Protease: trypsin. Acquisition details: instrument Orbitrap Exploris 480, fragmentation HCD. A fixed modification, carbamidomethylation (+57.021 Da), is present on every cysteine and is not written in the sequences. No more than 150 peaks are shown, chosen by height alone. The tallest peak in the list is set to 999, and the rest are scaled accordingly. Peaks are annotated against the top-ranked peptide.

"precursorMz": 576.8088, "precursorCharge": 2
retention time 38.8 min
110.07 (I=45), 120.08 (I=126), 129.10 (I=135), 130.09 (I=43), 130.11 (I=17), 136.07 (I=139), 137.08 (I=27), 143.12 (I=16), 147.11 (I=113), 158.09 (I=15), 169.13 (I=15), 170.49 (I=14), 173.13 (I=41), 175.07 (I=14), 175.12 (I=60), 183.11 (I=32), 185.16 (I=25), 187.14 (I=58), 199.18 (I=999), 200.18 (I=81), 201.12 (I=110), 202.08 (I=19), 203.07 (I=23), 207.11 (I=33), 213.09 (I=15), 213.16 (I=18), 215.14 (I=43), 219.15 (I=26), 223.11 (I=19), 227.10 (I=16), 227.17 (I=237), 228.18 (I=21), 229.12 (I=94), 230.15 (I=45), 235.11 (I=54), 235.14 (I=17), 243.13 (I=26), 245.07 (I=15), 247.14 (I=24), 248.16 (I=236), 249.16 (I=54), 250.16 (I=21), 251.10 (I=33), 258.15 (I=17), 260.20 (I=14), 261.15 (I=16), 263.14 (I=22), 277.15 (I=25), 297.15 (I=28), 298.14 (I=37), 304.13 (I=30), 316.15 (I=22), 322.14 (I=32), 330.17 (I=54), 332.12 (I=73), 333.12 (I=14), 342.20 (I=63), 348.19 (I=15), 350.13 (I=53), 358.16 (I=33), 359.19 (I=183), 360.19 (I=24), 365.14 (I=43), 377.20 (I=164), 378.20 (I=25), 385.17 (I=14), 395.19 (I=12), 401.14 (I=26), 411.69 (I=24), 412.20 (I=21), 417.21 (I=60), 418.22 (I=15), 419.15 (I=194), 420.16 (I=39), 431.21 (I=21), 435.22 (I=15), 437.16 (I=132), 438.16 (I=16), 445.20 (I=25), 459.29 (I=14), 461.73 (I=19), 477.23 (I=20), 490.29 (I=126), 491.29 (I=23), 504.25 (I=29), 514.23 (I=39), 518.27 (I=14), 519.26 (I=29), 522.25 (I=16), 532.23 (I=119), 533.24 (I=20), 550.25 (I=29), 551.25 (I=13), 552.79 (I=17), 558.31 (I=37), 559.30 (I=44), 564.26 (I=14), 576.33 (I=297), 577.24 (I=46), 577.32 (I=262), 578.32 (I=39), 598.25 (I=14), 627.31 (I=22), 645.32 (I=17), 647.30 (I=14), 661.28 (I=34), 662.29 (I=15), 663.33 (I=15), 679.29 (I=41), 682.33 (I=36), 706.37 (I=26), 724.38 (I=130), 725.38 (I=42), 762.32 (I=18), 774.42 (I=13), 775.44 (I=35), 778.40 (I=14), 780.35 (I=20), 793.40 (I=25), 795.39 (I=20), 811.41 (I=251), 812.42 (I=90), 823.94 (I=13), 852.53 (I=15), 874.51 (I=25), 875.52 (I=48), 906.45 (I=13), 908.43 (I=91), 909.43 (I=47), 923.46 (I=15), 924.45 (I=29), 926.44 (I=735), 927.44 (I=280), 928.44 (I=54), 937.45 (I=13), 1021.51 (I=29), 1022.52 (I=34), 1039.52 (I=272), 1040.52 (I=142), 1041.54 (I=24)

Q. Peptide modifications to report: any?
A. Modifications to report: none.

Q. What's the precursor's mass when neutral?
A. 1151.603 Da, obtained as 2 × (m/z − 1.00728).

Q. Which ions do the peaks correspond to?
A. 147.11 -> y1, 248.16 -> y2, 377.20 -> y3, 490.29 -> y4, 724.38 -> y6, 811.41 -> y7, 926.44 -> y8, 1039.52 -> y9, 227.17 -> b2, 342.20 -> b3, 663.33 -> b6, 129.10 -> y1-18, 130.09 -> y1-17, 230.15 -> y2-18, 359.19 -> y3-18, 559.30 -> y5-18, 706.37 -> y6-18, 793.40 -> y7-18, 908.43 -> y8-18, 1021.51 -> y9-18, 645.32 -> b6-18, 199.18 -> a2, 173.13 -> int SI-28, 175.07 -> int DS-28, 183.11 -> int SI-18, 201.12 -> int SI, 203.07 -> int DS, 207.11 -> int SF-28, 215.14 -> int IE-28, 235.11 -> int SF, 243.13 -> int IE, 298.14 -> int LDS-18, 304.13 -> int SFS-18, 316.15 -> int LDS, 322.14 -> int SFS, 332.12 -> int DSF-18, 348.19 -> int FSI, 350.13 -> int DSF, 431.21 -> int SIET, 435.22 -> int SFSI, 437.16 -> int DSFS, 477.23 -> int FSIE, 120.08 -> F immonium, 130.11 -> y1-18 13C, 200.18 -> a2 13C, 228.18 -> b2 13C, 333.12 -> int DSF-18 13C, 360.19 -> y3-18 13C, 378.20 -> y3 13C, 438.16 -> int DSFS 13C, 491.29 -> y4 13C, 725.38 -> y6 13C, 812.42 -> y7 13C, 909.43 -> y8-18 13C, 927.44 -> y8 13C, 928.44 -> y8 13C2, 1022.52 -> y9-18 13C, 1040.52 -> y9 13C

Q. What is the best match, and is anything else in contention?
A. ILDSFSIETK (prob. 0.99)
Probably co-isolated: LDELYGTWR/2 at m/z 576.78, with 175.12 -> y1, 229.12 -> b2, 358.16 -> b3, 519.26 -> y4, 682.33 -> y5, 924.45 -> y7